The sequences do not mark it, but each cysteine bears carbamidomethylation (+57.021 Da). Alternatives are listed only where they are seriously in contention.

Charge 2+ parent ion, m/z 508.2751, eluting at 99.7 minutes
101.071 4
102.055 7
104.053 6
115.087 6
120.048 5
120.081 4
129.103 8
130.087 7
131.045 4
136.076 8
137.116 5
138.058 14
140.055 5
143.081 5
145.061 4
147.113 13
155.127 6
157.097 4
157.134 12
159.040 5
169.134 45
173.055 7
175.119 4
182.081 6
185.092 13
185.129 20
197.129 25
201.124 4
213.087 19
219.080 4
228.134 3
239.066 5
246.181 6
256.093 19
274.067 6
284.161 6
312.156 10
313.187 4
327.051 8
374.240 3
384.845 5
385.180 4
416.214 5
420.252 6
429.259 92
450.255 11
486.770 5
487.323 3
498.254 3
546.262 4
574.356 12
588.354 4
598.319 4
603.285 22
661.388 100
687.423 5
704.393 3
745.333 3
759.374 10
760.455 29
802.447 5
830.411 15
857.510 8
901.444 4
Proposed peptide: [Carbamyl]-DPVSSLQVK (very high)
Formula: C43H74N12O16
Monoisotopic mass: 1014.5346 Da
Mass error: +1.1 ppm
Backbone bonds with an ion: 8 of 8
Protein match: NADH dehydrogenase [ubiquinone] 1 alpha subcomplex assembly factor 4 (NDUFAF4, Q9P032)
Protein's organism: Homo sapiens
Observed mass: 1014.536 Da
Ions assigned: imm. Q = 101.071, y1-H2O = 129.103, y1-NH3 = 130.087, a1 = 131.045, y1 = 147.113, b1 = 159.040, internal-PV-CO = 169.134, internal-PV = 197.129, internal-SL = 201.124, internal-QV = 228.134, y2 = 246.181, b2 = 256.093, internal-PVS = 284.161, y3 = 374.240, internal-SSLQ = 416.214, y8-H2O++ = 420.252, y8++ = 429.259, y4 = 487.323, y5 = 574.356, y6 = 661.388, y7 = 760.455, y8 = 857.510

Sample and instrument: The sample is from Homo sapiens. Conditions of this sample: material: cells; strain: 143B.TK- and its rho0 derivative (mixed); method: SILAC labelling, Q Exactive; silac mix: rho0 cells versus parental 143B.TK- cells. Digestion: trypsin. Tandem mass spectra were obtained by HCD.